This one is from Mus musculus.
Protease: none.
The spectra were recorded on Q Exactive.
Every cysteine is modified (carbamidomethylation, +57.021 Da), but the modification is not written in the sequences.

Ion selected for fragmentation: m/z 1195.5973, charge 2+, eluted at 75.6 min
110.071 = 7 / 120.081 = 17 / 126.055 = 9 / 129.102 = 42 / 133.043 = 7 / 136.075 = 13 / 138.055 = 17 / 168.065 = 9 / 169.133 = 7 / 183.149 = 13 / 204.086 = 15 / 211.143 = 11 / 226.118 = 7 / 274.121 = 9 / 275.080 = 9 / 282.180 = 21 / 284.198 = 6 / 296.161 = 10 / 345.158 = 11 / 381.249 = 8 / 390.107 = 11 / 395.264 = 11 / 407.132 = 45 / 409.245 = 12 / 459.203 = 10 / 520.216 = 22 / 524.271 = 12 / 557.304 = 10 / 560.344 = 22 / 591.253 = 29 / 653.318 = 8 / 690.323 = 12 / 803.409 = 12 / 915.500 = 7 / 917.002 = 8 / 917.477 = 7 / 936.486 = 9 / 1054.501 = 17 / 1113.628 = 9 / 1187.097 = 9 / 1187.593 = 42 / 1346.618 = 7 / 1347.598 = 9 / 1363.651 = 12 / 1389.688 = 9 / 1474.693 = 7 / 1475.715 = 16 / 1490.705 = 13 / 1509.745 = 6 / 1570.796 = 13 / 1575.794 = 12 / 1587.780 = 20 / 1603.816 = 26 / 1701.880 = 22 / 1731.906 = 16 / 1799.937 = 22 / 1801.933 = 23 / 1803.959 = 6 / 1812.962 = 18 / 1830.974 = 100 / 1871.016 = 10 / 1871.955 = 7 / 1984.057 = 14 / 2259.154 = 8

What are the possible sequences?
[-17.0265]-QAILDETKGDYEKILVALCGGN
Assignment confidence: 99%
Runners-up: -

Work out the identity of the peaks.
407.13 (y4), 520.22 (y5 +L), 591.25 (y6 +A), 690.32 (y7 +V), 803.41 (y8 +L), 296.16 (b3 +[-17.0265]-QAI), 409.25 (b4 +L), 524.27 (b5 +D), 653.32 (b6 +E), 1054.50 (b10), 1346.62 (b12 +YE), 1474.69 (b13 +K), 1587.78 (b14 +I), 1799.94 (b16 +LV), 1984.06 (b18 +AL), 390.11 (y4-NH3), 1490.71 (y14-H2O), 381.25 (a4), 1187.10 (prec-NH3(2+)), 275.08 (internal CGG), 284.20 (internal LVA), 345.16 (internal ALC), 133.04 (Imm-C(cam)), 136.08 (Imm-Y)

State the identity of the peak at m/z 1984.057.
That peak, m/z 1984.057, is b18: the first 18 residues (QAILDETKGDYEKILVAL), charge 1+.

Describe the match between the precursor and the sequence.
m/z (calc) = 1195.5990; error = -1.5 ppm.

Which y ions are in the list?
y4, y5, y6, y7 and y8.